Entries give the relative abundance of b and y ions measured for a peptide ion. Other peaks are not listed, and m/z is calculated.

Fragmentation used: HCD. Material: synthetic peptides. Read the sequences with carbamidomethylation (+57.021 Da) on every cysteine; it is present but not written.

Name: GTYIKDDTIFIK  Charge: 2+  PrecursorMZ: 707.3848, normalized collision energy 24
{147.113, 380} "y(1)"
{260.197, 330} "y(2)"
{322.140, 330} "b(3)"
{407.265, 130} "y(3)"
{435.224, 190} "b(4)"
{490.277, 100} "y(8)^2"
{520.349, 120} "y(4)"
{546.819, 290} "y(9)^2"
{577.790, 110} "b(10)^2"
{621.397, 160} "y(5)"
{628.350, 659} "y(10)^2"
{736.424, 140} "y(6)"
{793.373, 210} "b(7)"
{851.451, 639} "y(7)"
{979.546, 999} "y(8)"
{1007.504, 430} "b(9)"
{1092.630, 250} "y(9)"
{1154.573, 569} "b(10)"
{1255.693, 100} "y(10)"
{1267.657, 340} "b(11)"

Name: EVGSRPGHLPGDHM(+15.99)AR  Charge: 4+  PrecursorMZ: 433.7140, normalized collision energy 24
{246.156, 111} "y(2)"
{265.629, 278} "y(4)^2"
{350.503, 333} "y(9)^3"
{393.191, 166} "y(3)"
{400.179, 999} "y(7)^2"
{401.861, 611} "y(11)^3"
{410.707, 777} "b(8)^2"
{447.222, 166} "b(13)^3"
{456.721, 389} "y(8)^2"
{467.249, 389} "b(9)^2"
{525.251, 166} "y(9)^2"
{529.273, 611} "b(5)"
{553.762, 222} "y(10)^2"
{601.799, 389} "b(12)^2"
{602.288, 389} "y(11)^2"
{683.347, 333} "b(7)"
{799.352, 166} "y(7)"

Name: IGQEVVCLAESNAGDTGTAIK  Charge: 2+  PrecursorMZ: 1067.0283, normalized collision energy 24
{147.113, 100} "y(1)"
{260.197, 133} "y(2)"
{299.171, 166} "b(3)"
{331.234, 100} "y(3)"
{428.214, 300} "b(4)"
{432.282, 33} "y(4)"
{489.303, 166} "y(5)"
{527.282, 566} "b(5)"
{590.351, 333} "y(6)"
{626.351, 566} "b(6)"
{705.378, 100} "y(7)"
{762.399, 333} "y(8)"
{786.381, 266} "b(7)"
{833.436, 200} "y(9)"
{899.466, 333} "b(8)"
{947.479, 300} "y(10)"
{970.503, 300} "b(9)"
{981.975, 67} "y(19)^2"
{1034.511, 699} "y(11)"
{1099.545, 233} "b(10)"
{1163.554, 699} "y(12)"
{1186.577, 67} "b(11)"
{1234.591, 999} "y(13)"
{1300.620, 33} "b(12)"
{1347.675, 400} "y(14)"
{1371.657, 100} "b(13)"
{1507.706, 866} "y(15)"
{1543.706, 67} "b(15)"
{1606.774, 566} "y(16)"
{1705.843, 133} "y(17)"

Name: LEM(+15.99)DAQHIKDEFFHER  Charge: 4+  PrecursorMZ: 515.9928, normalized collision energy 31
{175.119, 234} "y(1)"
{221.114, 222} "y(3)^2"
{243.134, 604} "b(2)"
{294.648, 185} "y(4)^2"
{304.162, 296} "y(2)"
{368.182, 148} "y(5)^2"
{390.169, 49} "b(3)"
{432.704, 210} "y(6)^2"
{441.220, 715} "y(3)"
{453.226, 210} "y(10)^3"
{519.592, 419} "y(12)^3"
{554.265, 493} "y(8)^2"
{557.934, 641} "y(13)^3"
{588.289, 567} "y(4)"
{606.946, 999} "y(14)^3"
{610.807, 382} "y(9)^2"
{649.960, 160} "y(15)^3"
{679.336, 691} "y(10)^2"
{735.357, 481} "y(5)"
{743.365, 86} "y(11)^2"
{778.884, 345} "y(12)^2"
{836.397, 579} "y(13)^2"
{864.400, 271} "y(6)"
{979.427, 481} "y(7)"
{1107.522, 259} "y(8)"

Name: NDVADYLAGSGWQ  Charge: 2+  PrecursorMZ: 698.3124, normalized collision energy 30
{147.076, 999} "y(1)"
{230.077, 519} "b(2)"
{329.146, 529} "b(3)"
{333.156, 250} "y(2)"
{390.177, 80} "y(3)"
{400.183, 60} "b(4)"
{477.209, 70} "y(4)"
{515.210, 140} "b(5)"
{534.231, 220} "y(5)"
{605.268, 240} "y(6)"
{678.273, 120} "b(6)"
{718.352, 70} "y(7)"
{791.357, 90} "b(7)"
{862.394, 70} "b(8)"
{881.415, 30} "y(8)"

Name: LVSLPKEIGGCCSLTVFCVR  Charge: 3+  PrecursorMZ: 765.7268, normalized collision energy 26
{175.119, 90} "y(1)"
{213.160, 360} "b(2)"
{300.192, 180} "b(3)"
{413.276, 40} "b(4)"
{434.218, 180} "y(3)"
{571.278, 30} "y(9)^2"
{577.816, 40} "b(11)^2"
{581.286, 749} "y(4)"
{651.294, 50} "y(10)^2"
{657.831, 40} "b(12)^2"
{680.355, 470} "y(5)"
{701.347, 120} "b(13)^2"
{757.889, 150} "b(14)^2"
{781.403, 999} "y(6)"
{808.413, 120} "b(15)^2"
{894.487, 240} "y(7)"
{941.952, 539} "y(16)^2"
{981.519, 240} "y(8)"
{998.494, 50} "y(17)^2"
{1042.010, 549} "y(18)^2"
{1091.545, 70} "y(19)^2"
{1141.549, 50} "y(9)"
{1154.624, 90} "b(11)"

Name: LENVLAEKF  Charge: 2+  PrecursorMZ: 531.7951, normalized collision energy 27
{166.086, 290} "y(1)"
{243.134, 619} "b(2)"
{294.181, 260} "y(2)"
{357.177, 380} "b(3)"
{410.732, 20} "y(7)^2"
{423.224, 130} "y(3)"
{456.245, 220} "b(4)"
{475.253, 10} "y(8)^2"
{494.261, 370} "y(4)"
{569.329, 60} "b(5)"
{607.345, 679} "y(5)"
{640.366, 30} "b(6)"
{706.413, 200} "y(6)"
{769.409, 40} "b(7)"
{820.456, 999} "y(7)"
{897.504, 10} "b(8)"
{949.499, 290} "y(8)"